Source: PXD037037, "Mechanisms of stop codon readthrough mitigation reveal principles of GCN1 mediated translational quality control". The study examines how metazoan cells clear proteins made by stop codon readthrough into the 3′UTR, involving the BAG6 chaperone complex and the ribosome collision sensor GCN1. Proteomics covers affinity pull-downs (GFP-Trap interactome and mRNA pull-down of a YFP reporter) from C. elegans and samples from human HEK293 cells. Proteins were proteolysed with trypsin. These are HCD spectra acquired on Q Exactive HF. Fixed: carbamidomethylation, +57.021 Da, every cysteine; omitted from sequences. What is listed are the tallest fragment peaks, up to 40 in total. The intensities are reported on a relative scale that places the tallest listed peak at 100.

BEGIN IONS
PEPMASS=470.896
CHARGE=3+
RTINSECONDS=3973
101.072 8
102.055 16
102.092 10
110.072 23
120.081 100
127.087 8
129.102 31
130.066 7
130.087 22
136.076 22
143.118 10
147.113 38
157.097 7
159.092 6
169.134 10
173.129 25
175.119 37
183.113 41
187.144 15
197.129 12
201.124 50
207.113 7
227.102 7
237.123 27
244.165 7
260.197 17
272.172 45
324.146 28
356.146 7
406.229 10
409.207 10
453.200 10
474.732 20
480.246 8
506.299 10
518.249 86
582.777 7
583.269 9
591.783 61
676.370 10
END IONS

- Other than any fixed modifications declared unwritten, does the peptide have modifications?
  No.

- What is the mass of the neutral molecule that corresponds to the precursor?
  1409.666 Da. Working: subtract the proton mass 1.00728 from the m/z, then multiply by 3.

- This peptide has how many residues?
  A total of 11 residues.

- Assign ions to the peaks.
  [(102.055, "a1+"), (120.081, "F immonium"), (175.119, "y1+"), (201.124, "a2+"), (474.732, "y7++"), (518.249, "y8++"), (582.777, "y9-H2O++"), (583.269, "y9-NH3++"), (591.783, "y9++")]

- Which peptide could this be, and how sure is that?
  EVFSMREEVER
Match confidence: almost certain, 99%

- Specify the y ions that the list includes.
  y1, y7, y8 and y9.

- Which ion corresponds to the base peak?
  Identity of m/z 120.081: F immonium - the immonium ion of phenylalanine.

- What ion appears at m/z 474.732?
  That peak, m/z 474.732, is y7++: the last 7 residues (MREEVER), charge 2+.